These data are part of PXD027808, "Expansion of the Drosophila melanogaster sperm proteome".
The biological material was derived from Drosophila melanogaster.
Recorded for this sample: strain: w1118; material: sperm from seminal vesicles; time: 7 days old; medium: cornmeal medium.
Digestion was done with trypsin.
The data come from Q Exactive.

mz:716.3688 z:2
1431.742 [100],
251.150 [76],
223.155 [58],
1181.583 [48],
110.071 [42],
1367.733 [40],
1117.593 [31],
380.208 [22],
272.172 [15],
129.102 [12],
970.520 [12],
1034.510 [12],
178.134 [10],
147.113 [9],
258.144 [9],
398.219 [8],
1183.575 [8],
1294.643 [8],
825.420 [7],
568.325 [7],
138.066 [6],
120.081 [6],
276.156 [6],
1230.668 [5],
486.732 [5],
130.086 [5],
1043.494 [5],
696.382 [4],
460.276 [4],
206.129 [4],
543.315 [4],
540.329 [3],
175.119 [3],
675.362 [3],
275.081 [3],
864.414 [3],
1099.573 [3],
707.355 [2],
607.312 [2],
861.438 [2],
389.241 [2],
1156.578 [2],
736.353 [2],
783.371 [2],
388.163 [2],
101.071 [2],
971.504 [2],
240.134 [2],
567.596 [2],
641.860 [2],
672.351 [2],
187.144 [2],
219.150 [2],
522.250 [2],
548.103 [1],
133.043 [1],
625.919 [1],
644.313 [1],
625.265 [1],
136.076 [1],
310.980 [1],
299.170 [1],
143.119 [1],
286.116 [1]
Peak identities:
y1	147.113
y2	276.156
y3	389.241
y4	460.276
y5	607.312
y6	736.353
y7	864.414
y9	1034.510
y10	1181.583
b2	251.150
b3	398.219
b5	568.325
b6	696.382
b7	825.420
b8++	486.732
b9	1043.494
b9++	522.250
b10	1156.578
y1-H2O	129.102
y1-NH3	130.086
y2-H2O	258.144
y5-CH4SO	543.315
y6-CH4SO	672.351
y9-CH4SO	970.520
y10-CH4SO	1117.593
y11-CH4SO	1230.668
b3-H2O	380.208
a2	223.155
a5	540.329
p-H2O++	707.355
int(GLQ)	299.170
immonium Q	101.071
immonium H	110.071
immonium F	120.081
Top hit: HLFGLQEM[+15.9949]ALEK
Probability correct: 99%
Calculated mass: 1430.7228 Da; Error: +0.2 ppm; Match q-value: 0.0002; Residues whose order the peaks leave open: H1-L2, G4-L5